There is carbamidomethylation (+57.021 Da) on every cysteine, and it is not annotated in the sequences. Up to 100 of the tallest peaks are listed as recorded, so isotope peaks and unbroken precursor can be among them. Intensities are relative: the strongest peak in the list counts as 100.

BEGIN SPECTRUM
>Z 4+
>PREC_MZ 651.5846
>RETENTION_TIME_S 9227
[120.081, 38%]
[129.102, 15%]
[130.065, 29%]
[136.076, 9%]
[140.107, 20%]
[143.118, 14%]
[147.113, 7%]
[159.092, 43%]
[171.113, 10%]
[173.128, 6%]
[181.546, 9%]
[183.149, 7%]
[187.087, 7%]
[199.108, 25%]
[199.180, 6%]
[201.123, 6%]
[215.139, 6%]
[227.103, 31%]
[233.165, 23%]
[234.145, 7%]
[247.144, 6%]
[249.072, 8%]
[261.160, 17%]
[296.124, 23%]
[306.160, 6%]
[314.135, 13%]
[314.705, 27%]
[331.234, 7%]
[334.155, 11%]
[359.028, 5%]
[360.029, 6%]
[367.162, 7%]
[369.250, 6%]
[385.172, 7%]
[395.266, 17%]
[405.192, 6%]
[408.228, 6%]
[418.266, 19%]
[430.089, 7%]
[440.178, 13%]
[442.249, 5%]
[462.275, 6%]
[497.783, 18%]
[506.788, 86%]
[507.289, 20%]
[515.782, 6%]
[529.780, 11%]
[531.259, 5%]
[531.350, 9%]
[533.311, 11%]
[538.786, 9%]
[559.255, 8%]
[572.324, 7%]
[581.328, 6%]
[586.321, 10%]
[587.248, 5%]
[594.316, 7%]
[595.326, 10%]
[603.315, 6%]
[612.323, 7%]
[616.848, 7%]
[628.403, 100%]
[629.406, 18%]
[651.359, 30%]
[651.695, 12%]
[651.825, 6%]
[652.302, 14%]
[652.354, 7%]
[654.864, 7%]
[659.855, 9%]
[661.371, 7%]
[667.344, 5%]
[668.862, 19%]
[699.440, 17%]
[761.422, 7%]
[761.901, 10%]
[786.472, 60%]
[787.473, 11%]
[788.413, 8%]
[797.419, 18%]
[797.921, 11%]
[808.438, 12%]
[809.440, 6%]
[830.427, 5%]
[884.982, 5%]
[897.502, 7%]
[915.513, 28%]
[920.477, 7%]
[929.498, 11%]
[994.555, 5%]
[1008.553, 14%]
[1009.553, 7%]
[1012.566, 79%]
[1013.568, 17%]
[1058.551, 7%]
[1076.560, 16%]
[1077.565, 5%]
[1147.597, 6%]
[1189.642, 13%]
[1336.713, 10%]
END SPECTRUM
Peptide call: AVTGYRDPYTEQTISLFQAMK(+56.03)K
Posterior probability: 40%
Next best: none in contention
Neutral mass: 2602.309 Da
Peak identities: 147.11 y(1) +K, 331.23 y(2) +K(+56.03), 462.28 y(3) +M, 533.31 y(4) +A, 661.37 y(5) +Q, 808.44 y(6) +F, 1008.55 y(8) +SL, 171.11 b(2) +AV, 129.10 y(1)-H2O, 143.12 a(2), 120.08 Imm-F, 136.08 Imm-Y, 809.44 y(6) isotope, 1009.55 y(8) isotope

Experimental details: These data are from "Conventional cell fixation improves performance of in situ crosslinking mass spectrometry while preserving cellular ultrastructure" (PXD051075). The study covers Escherichia coli and Homo sapiens. Recorded for this sample: strain: A549; material: cells; treatment: no fixation; dose: 1 mM labeling reagent; time: 30 min labeling; medium: Ham's F-12K with 10% FBS. The protein sample was treated with trypsin for digestion. For these measurements the instrument was Orbitrap Eclipse and fragmentation was done by HCD.